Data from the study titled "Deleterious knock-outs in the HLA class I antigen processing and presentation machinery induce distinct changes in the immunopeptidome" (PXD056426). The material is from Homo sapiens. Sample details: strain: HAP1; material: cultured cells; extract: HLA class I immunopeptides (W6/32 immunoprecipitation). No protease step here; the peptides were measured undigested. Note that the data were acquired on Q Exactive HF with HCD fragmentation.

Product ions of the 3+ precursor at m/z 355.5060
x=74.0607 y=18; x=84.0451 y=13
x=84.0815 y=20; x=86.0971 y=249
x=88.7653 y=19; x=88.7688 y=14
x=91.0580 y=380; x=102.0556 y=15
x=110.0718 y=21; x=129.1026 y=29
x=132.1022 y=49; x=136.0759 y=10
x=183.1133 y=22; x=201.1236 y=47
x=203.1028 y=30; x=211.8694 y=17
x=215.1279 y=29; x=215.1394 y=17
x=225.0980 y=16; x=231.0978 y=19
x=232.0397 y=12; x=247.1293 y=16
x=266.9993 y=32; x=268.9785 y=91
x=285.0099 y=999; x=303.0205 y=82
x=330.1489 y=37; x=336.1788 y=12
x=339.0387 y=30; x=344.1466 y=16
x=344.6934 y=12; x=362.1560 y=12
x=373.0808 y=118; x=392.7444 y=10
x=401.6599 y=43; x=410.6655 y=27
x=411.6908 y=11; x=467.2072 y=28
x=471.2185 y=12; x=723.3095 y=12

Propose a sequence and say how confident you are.
IEVDHSHDL
Confidence: 99%

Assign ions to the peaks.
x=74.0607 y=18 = unknown; x=84.0451 y=13 = imm(E-H2O)
x=84.0815 y=20 = unknown; x=86.0971 y=249 = imm(L/I)
x=88.7653 y=19 = unknown; x=88.7688 y=14 = unknown
x=91.0580 y=380 = unknown; x=102.0556 y=15 = imm(E)
x=110.0718 y=21 = imm(H); x=129.1026 y=29 = unknown
x=132.1022 y=49 = y1+; x=136.0759 y=10 = unknown
x=183.1133 y=22 = unknown; x=201.1236 y=47 = unknown
x=203.1028 y=30 = unknown; x=211.8694 y=17 = unknown
x=215.1279 y=29 = unknown; x=215.1394 y=17 = a2+
x=225.0980 y=16 = unknown; x=231.0978 y=19 = unknown
x=232.0397 y=12 = unknown; x=247.1293 y=16 = y2+
x=266.9993 y=32 = unknown; x=268.9785 y=91 = unknown
x=285.0099 y=999 = unknown; x=303.0205 y=82 = unknown
x=330.1489 y=37 = unknown; x=336.1788 y=12 = unknown
x=339.0387 y=30 = unknown; x=344.1466 y=16 = unknown
x=344.6934 y=12 = unknown; x=362.1560 y=12 = y6++
x=373.0808 y=118 = unknown; x=392.7444 y=10 = unknown
x=401.6599 y=43 = unknown; x=410.6655 y=27 = unknown
x=411.6908 y=11 = y7++; x=467.2072 y=28 = b8++
x=471.2185 y=12 = y4+; x=723.3095 y=12 = y6+

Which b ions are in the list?
b8.

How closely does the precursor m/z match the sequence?
Theoretical m/z = 355.5051, thus error = +2.6 ppm.

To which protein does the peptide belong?
Phosphorylated adapter RNA export protein (PHAX, Q9H814), residues 383 to 391.

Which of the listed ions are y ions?
y1, y2, y4, y6 and y7.